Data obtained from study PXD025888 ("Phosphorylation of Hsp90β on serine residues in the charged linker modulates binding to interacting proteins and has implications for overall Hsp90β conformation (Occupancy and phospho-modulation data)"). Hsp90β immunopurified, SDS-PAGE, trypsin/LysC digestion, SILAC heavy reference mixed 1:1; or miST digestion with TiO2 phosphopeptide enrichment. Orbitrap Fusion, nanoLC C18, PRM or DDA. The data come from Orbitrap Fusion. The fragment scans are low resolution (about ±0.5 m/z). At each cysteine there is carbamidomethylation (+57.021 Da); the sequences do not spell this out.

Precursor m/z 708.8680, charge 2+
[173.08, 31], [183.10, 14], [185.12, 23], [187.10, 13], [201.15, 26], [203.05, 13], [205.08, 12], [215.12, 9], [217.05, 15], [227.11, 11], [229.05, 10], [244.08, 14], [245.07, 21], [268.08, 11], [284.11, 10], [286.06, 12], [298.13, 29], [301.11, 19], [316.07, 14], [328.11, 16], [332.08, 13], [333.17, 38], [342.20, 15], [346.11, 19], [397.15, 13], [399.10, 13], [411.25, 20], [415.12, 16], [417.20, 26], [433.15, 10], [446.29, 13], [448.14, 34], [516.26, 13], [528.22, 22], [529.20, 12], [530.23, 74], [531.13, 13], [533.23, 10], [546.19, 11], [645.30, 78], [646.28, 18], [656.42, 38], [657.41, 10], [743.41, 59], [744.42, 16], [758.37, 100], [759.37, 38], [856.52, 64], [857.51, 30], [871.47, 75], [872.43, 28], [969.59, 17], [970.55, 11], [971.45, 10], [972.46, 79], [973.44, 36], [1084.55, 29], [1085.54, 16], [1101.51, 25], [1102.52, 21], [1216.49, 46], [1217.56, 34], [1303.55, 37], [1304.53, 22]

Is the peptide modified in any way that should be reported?
Yes. Mods: a heavy SILAC label on R12.

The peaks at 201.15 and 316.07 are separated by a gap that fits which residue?
The interval measures 114.92 and matches aspartate (D), residue mass 115.03.

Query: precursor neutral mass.
1415.721 Da, calculated as (m/z − 1.00728) × 2.

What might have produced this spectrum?
LSDETLIDIMTR[+10.0083] (confident, 99%)

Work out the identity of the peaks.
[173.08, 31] a2, [183.10, 14] b2-H2O, [185.12, 23] y1, [187.10, 13] unassigned, [201.15, 26] b2, [203.05, 13] unassigned, [205.08, 12] unassigned, [215.12, 9] unassigned, [217.05, 15] unassigned, [227.11, 11] unassigned, [229.05, 10] unassigned, [244.08, 14] unassigned, [245.07, 21] unassigned, [268.08, 11] y2-H2O, [284.11, 10] unassigned, [286.06, 12] y2, [298.13, 29] b3-H2O, [301.11, 19] unassigned, [316.07, 14] b3, [328.11, 16] unassigned, [332.08, 13] unassigned, [333.17, 38] unassigned, [342.20, 15] unassigned, [346.11, 19] unassigned, [397.15, 13] unassigned, [399.10, 13] unassigned, [411.25, 20] unassigned, [415.12, 16] unassigned, [417.20, 26] y3, [433.15, 10] unassigned, [446.29, 13] unassigned, [448.14, 34] unassigned, [516.26, 13] unassigned, [528.22, 22] b5-H2O, [529.20, 12] unassigned, [530.23, 74] y4, [531.13, 13] y4 13C, [533.23, 10] unassigned, [546.19, 11] b5, [645.30, 78] y5, [646.28, 18] y5 13C, [656.42, 38] unassigned, [657.41, 10] unassigned, [743.41, 59] unassigned, [744.42, 16] unassigned, [758.37, 100] y6, [759.37, 38] y6 13C, [856.52, 64] unassigned, [857.51, 30] unassigned, [871.47, 75] y7, [872.43, 28] y7 13C, [969.59, 17] unassigned, [970.55, 11] unassigned, [971.45, 10] unassigned, [972.46, 79] y8, [973.44, 36] y8 13C, [1084.55, 29] y9-NH3, [1085.54, 16] y9-NH3 13C, [1101.51, 25] y9, [1102.52, 21] y9 13C, [1216.49, 46] y10, [1217.56, 34] y10 13C, [1303.55, 37] y11, [1304.53, 22] y11 13C

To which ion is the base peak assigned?
At m/z 758.37: y6, corresponding to the last 6 residues (IDIMTR), charge 1+.

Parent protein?
Hexokinase-1 (HK1, P19367), residues 31 to 42.

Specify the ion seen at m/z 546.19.
m/z 546.19 = b5; the first 5 residues (LSDET), charge 1+.